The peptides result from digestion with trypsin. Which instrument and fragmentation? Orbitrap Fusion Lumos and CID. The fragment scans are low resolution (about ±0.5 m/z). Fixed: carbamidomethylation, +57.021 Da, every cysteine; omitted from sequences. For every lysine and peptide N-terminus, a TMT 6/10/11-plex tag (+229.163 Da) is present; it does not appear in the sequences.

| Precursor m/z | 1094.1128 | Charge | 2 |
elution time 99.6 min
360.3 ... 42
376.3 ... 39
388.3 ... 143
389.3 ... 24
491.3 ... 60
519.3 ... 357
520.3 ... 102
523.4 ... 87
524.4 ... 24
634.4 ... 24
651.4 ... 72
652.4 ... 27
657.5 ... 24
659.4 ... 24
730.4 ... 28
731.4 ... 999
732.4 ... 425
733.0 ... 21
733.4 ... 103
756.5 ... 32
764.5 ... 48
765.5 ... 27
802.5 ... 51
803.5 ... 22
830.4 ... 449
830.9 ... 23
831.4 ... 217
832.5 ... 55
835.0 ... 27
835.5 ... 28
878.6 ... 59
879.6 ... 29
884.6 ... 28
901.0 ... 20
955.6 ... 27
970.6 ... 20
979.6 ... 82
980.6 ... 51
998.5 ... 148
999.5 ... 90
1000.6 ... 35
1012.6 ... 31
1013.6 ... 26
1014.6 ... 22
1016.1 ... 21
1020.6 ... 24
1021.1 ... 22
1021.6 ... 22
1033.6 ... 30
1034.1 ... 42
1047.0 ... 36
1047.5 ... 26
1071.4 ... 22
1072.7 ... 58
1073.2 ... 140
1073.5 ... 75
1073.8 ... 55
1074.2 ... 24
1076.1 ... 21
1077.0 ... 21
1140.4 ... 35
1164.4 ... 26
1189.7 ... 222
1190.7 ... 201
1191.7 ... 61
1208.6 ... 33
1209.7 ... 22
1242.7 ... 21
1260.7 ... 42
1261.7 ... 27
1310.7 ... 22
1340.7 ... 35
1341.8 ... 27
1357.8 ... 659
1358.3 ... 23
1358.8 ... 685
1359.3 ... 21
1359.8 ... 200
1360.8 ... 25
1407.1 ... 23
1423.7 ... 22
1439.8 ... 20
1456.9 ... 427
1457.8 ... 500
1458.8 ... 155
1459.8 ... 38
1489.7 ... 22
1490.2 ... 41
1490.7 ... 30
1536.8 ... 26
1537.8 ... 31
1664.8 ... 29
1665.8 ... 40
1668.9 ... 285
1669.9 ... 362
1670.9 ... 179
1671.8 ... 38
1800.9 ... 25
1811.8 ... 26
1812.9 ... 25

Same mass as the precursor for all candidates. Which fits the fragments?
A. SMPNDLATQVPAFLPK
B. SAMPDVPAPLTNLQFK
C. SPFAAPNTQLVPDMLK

B
A count of matched b and y ions gives 6 for A, 22 for B and 3 for C.

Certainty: 99%
Identified fragments: 360.3 a(2); 376.3 y(1); 388.3 b(2); 389.3 b(2) isotope; 491.3 a(3); 519.3 b(3); 520.3 b(3) isotope; 523.4 y(2); 524.4 y(2) isotope; 634.4 y(3)-17; 651.4 y(3); 652.4 y(3) isotope; 731.4 b(5); 732.4 b(5) isotope; 764.5 y(4); 765.5 y(4) isotope; 802.5 a(6); 830.4 b(6); 835.0 y(13)^2; 878.6 y(5); 879.6 y(5) isotope; 970.6 a(8); 979.6 y(6); 998.5 b(8); 999.5 b(8) isotope; 1189.7 y(8); 1190.7 y(8) isotope; 1208.6 b(10); 1209.7 b(10) isotope; 1242.7 y(9)-18; 1260.7 y(9); 1261.7 y(9) isotope; 1340.7 y(10)-17; 1341.8 y(10)-17 isotope; 1357.8 y(10); 1423.7 b(12); 1439.8 y(11)-17; 1456.9 y(11); 1536.8 b(13); 1537.8 b(13) isotope; 1664.8 b(14); 1668.9 y(13); 1669.9 y(13) isotope